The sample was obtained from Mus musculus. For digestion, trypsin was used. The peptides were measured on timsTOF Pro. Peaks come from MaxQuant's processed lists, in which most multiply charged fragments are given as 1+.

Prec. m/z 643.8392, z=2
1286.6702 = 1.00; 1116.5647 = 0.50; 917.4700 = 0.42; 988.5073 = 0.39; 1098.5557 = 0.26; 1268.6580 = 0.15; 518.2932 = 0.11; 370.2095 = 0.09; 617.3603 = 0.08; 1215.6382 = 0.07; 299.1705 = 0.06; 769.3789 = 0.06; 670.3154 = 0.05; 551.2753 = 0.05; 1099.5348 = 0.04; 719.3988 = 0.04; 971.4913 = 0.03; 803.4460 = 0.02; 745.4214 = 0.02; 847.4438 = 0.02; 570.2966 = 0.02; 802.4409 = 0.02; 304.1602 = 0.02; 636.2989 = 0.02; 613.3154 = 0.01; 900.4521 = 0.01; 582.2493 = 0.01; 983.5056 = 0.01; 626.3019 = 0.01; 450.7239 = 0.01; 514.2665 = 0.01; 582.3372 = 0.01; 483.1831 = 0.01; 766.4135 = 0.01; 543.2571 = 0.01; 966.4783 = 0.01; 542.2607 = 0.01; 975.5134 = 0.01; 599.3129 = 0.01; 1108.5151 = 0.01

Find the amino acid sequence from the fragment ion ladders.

Precursor m/z 643.8392 at 2+ works out to 1285.664 Da neutral mass.

Here is the y series, read from the C-terminus and starting from water plus a proton (19.018):
y2 304.1602: +285.1424 = a gap that may be E + R, or V + W (this step gives no order)
y(n) 518.2932: +214.1330 = a gap that may be L/I + T (this step gives no order)
y(n) 617.3603: +99.0671 = V
y(n) 745.4214: +128.0611 = Q
y(n) 802.4409: +57.0195 = G
y(n) 917.4700: +115.0291 = D
y(n) 988.5073: +71.0373 = A
y(n) 1116.5647: +128.0574 = Q
y(n) 1215.6382: +99.0735 = V
Gap between the last y ion and the whole peptide (MH+): 71.03 = A

b series, read from the N-terminus, starting from a proton (1.007):
b(n) 299.1705: +298.1632 = an open gap
b(n) 370.2095: +71.0390 = A
b(n) 542.2607: +172.0512 = a gap that may be D + G (this step gives no order)
b(n) 670.3154: +128.0547 = Q
b(n) 769.3789: +99.0635 = V
b(n) 983.5056: +214.1267 = a gap that may be L/I + T (this step gives no order)
From the end of the b ladder to the whole peptide (MH+, less water): 285.15 = a gap that may be E + R, or V + W (this step gives no order)

Together the steps give AVQADGQV{214.1267}{285.1424}, with each open stretch written as its mass.

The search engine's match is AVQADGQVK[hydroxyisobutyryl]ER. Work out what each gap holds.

214.1267: K[hydroxyisobutyryl], 214.132 by calculation
285.1424: ER, 285.144 by calculation
Peptide mass: 1285.663 Da (calculated).

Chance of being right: 90%
What each peak is: {"299.1705": "b3", "304.1602": "y2", "370.2095": "b4", "450.7239": "y7-NH3²⁺", "518.2932": "y3", "542.2607": "b6", "599.3129": "y10-H2O²⁺", "617.3603": "y4", "670.3154": "b7", "745.4214": "y5", "769.3789": "b8", "802.4409": "y6", "900.4521": "y7-NH3", "917.4700": "y7", "966.4783": "b9-NH3", "971.4913": "y8-NH3", "983.5056": "b9", "988.5073": "y8", "1098.5557": "y9-H2O", "1099.5348": "y9-NH3", "1116.5647": "y9", "1215.6382": "y10", "1286.6702": "parent"}